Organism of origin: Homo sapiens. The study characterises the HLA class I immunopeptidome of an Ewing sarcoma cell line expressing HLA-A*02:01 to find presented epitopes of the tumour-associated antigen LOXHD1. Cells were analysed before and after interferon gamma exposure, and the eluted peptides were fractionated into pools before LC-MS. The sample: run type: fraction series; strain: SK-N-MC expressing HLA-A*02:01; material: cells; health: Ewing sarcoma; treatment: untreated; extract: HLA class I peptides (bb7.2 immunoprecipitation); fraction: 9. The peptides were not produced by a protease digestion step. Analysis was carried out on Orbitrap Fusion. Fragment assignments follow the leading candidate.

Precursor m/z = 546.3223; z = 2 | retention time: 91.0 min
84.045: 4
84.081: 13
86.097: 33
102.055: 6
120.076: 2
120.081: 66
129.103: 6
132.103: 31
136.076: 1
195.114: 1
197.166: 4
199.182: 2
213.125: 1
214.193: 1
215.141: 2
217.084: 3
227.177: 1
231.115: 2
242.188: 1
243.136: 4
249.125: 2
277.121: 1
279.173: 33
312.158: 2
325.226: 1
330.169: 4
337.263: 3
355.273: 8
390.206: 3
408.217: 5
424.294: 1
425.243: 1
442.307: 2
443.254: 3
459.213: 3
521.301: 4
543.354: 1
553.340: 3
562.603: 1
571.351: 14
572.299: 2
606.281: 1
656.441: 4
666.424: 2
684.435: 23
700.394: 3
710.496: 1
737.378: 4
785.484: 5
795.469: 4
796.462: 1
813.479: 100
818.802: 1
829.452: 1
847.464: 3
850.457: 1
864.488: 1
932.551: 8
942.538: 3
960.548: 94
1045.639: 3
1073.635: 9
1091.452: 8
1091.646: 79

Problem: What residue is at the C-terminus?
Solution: That is leucine or isoleucine (L/I).

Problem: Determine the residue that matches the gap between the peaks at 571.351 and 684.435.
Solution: The match is leucine or isoleucine (L/I): gap 113.084, residue mass 113.084.

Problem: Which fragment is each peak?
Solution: 132.103 [y1 +L] | 279.173 [y2 +F] | 408.217 [y3 +E] | 521.301 [y4 +I] | 737.378 [y6 +SE] | 850.457 [y7 +L] | 242.188 [b2 +KL] | 355.273 [b3 +L] | 442.307 [b4 +S] | 571.351 [b5 +E] | 684.435 [b6 +I] | 813.479 [b7 +E] | 960.548 [b8 +F] | 390.206 [y3-H2O] | 337.263 [b3-H2O] | 424.294 [b4-H2O] | 553.340 [b5-H2O] | 666.424 [b6-H2O] | 795.469 [b7-H2O] | 942.538 [b8-H2O] | 214.193 [a2] | 543.354 [a5] | 656.441 [a6] | 785.484 [a7] | 932.551 [a8] | 1091.646 [precursor] | 199.182 [int. LL-CO] | 215.141 [int. EI-CO] | 217.084 [int. SE] | 227.177 [int. LL] | 243.136 [int. EI] | 249.125 [int. EF-CO] | 277.121 [int. EF] | 312.158 [int. LSE-H2O] | 330.169 [int. LSE] | 443.254 [int. LLSE] | 459.213 [int. SEIE] | 84.045 [E-H2O immonium] | 84.081 [K-NH3 immonium] | 86.097 [L/I immonium] | 102.055 [E immonium] | 120.081 [F immonium]

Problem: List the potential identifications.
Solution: KLLSEIEFL
Assignment confidence: 0.99

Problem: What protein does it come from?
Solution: Exocyst complex component 1 (EXOC1, Q9NV70), residues 268 to 276.

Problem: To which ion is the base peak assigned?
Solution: The ion b7 accounts for m/z 813.479: the first 7 residues (KLLSEIE), charge 1+.

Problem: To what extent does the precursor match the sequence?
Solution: Computed m/z 546.3210, giving +2.4 ppm error.